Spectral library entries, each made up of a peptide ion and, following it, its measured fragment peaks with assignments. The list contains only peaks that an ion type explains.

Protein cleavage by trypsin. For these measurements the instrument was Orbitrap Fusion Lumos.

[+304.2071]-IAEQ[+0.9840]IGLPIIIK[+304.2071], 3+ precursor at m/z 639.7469
[305.214:10] (tag ion)
[324.227:12] (internal LPI)
[418.299:13] (b1+)
[451.319:100] (y1+)
[489.334:5] (b2+)
[564.402:49] (y2+)
[618.376:11] (b3+)
[677.485:38] (y3+)
[719.424:4] (a4+)
[747.419:44] (b4+)
[790.567:7] (y4+)
[860.501:14] (b5+)
[887.623:24] (y5+)
[917.523:71] (b6+)
[1030.608:19] (b7+)
Assignment confidence: 99%

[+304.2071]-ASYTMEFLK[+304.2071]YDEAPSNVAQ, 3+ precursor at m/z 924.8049
[120.081:29] (Imm-F)
[218.113:43] (y2+)
[305.214:39] (tag ion)
[376.251:56] (b1+)
[398.202:55] (internal PSNV)
[469.238:37] (internal PSNVA)
[615.310:45] (y6+)
[727.390:38] (b4+)
[840.471:53] (b9++)
[858.441:31] (b5+)
[921.996:36] (b10++)
[979.514:55] (b11++)
[987.476:43] (b6+)
[1044.034:64] (b12++)
[1079.559:50] (b13++)
[1080.056:100] (b13++ isotope)
Assignment confidence: 99%

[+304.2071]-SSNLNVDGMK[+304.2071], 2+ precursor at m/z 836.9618
[305.215:21] (tag ion)
[392.246:26] (b1+)
[451.319:40] (y1+)
[479.278:17] (b2+)
[582.359:17] (y2+)
[593.321:28] (b3+)
[639.381:100] (y3+)
[678.411:11] (a4+)
[706.402:40] (b4+)
[754.406:54] (y4+)
[820.448:59] (b5+)
[827.959:10] (precursor-H2O++)
[828.446:29] (precursor-NH3++)
[853.476:20] (y5+)
[891.516:12] (a6+)
[919.512:22] (b6+)
[967.518:30] (y6+)
[1017.519:9] (b7-NH3+)
[1034.540:78] (b7+)
[1091.570:22] (b8+)
[1222.608:17] (b9+)
Assignment confidence: 99%

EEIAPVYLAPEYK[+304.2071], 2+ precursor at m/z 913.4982
[169.133:8] (internal PV-CO)
[197.128:8] (internal PV)
[231.097:3] (a2+)
[241.081:3] (b2-H2O+)
[249.160:2] (internal YL-CO)
[259.092:20] (b2+)
[268.165:3] (internal APV)
[277.154:3] (internal YL)
[305.213:3] (tag ion)
[348.192:3] (internal YLA)
[354.165:11] (b3-H2O+)
[360.191:22] (internal PVY)
[372.175:10] (b3+)
[425.202:4] (b4-H2O+)
[431.228:4] (internal APVY)
[443.213:4] (b4+)
[451.319:18] (y1+)
[473.275:12] (internal PVYL)
[544.313:9] (internal PVYLA)
[614.383:17] (y2+)
[621.324:1] (b6-H2O+)
[743.425:5] (y3+)
[774.403:1] (a7+)
[802.393:6] (b7+)
[822.469:1] (y4-H2O+)
[840.477:100] (y4+)
[893.505:1] (y5-H2O+)
[911.514:35] (y5+)
[1024.597:11] (y6+)
[1187.665:9] (y7+)
[1383.777:7] (y9+)
Assignment confidence: 99%

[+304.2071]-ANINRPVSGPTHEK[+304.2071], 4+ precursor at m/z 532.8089
[110.071:100] (Imm-H)
[305.214:21] (tag ion)
[359.214:38] (y3++)
[376.253:9] (b1+)
[437.264:23] (b5++)
[451.320:97] (y1+)
[490.296:23] (b2+)
[578.842:18] (b8++)
[580.363:97] (y2+)
[607.353:77] (b9++)
[697.399:46] (b11-H2O++)
[706.403:90] (b11++)
[717.424:23] (b4+)
[818.466:10] (y4+)
[856.497:9] (b5-NH3+)
Assignment confidence: 99%